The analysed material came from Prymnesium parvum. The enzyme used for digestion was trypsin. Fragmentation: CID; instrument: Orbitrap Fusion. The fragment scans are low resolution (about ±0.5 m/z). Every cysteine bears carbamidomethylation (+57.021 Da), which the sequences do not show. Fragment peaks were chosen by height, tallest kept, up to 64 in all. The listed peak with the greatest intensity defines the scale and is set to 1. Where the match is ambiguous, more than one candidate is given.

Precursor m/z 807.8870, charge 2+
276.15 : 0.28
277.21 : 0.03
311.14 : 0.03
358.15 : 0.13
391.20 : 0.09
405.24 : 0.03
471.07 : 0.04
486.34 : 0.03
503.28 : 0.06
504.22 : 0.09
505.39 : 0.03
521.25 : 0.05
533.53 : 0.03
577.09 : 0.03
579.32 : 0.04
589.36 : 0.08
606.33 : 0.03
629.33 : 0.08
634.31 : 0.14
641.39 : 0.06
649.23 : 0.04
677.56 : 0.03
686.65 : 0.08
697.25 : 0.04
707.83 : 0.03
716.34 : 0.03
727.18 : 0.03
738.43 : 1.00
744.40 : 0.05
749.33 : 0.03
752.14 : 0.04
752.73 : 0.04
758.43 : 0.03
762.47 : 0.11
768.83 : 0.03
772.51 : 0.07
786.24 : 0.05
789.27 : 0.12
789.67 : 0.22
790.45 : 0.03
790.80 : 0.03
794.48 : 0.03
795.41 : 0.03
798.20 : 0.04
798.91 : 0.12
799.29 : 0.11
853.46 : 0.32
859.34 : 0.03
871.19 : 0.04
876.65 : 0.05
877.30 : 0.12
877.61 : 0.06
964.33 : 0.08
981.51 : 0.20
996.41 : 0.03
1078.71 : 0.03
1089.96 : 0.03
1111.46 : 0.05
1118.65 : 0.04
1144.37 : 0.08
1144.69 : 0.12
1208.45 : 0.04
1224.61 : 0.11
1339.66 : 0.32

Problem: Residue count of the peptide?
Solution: The peptide is 13 residues long.

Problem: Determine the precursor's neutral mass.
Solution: 1613.759 Da, the result of (m/z minus 1.00728) times 2.

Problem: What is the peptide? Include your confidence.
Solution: IEDLYQDPHLDTR (prob. 0.99)

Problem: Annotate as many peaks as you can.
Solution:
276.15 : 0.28 [y2]
277.21 : 0.03 [?]
311.14 : 0.03 [?]
358.15 : 0.13 [b3]
391.20 : 0.09 [y3]
405.24 : 0.03 [?]
471.07 : 0.04 [?]
486.34 : 0.03 [y4-H2O]
503.28 : 0.06 [?]
504.22 : 0.09 [y4]
505.39 : 0.03 [y4 iso1]
521.25 : 0.05 [?]
533.53 : 0.03 [?]
577.09 : 0.03 [?]
579.32 : 0.04 [?]
589.36 : 0.08 [?]
606.33 : 0.03 [a5]
629.33 : 0.08 [y10++]
634.31 : 0.14 [b5]
641.39 : 0.06 [y5]
649.23 : 0.04 [?]
677.56 : 0.03 [?]
686.65 : 0.08 [?]
697.25 : 0.04 [?]
707.83 : 0.03 [?]
716.34 : 0.03 [?]
727.18 : 0.03 [?]
738.43 : 1.00 [y6]
744.40 : 0.05 [b6-H2O]
749.33 : 0.03 [?]
752.14 : 0.04 [?]
752.73 : 0.04 [?]
758.43 : 0.03 [?]
762.47 : 0.11 [b6]
768.83 : 0.03 [?]
772.51 : 0.07 [?]
786.24 : 0.05 [?]
789.27 : 0.12 [?]
789.67 : 0.22 [?]
790.45 : 0.03 [?]
790.80 : 0.03 [?]
794.48 : 0.03 [?]
795.41 : 0.03 [?]
798.20 : 0.04 [?]
798.91 : 0.12 [prec-H2O++]
799.29 : 0.11 [?]
853.46 : 0.32 [y7]
859.34 : 0.03 [b7-H2O]
871.19 : 0.04 [?]
876.65 : 0.05 [?]
877.30 : 0.12 [b7]
877.61 : 0.06 [?]
964.33 : 0.08 [?]
981.51 : 0.20 [y8]
996.41 : 0.03 [?]
1078.71 : 0.03 [?]
1089.96 : 0.03 [?]
1111.46 : 0.05 [b9]
1118.65 : 0.04 [?]
1144.37 : 0.08 [?]
1144.69 : 0.12 [y9]
1208.45 : 0.04 [?]
1224.61 : 0.11 [b10]
1339.66 : 0.32 [b11]

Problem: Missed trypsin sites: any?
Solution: No missed cleavages.

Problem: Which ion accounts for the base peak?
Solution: The m/z 738.43 peak is y6, meaning the last 6 residues (PHLDTR), charge 1+.

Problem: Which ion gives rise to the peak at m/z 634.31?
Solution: The ion observed at m/z 634.31 is b5. It represents the first 5 residues (IEDLY), charge 1+.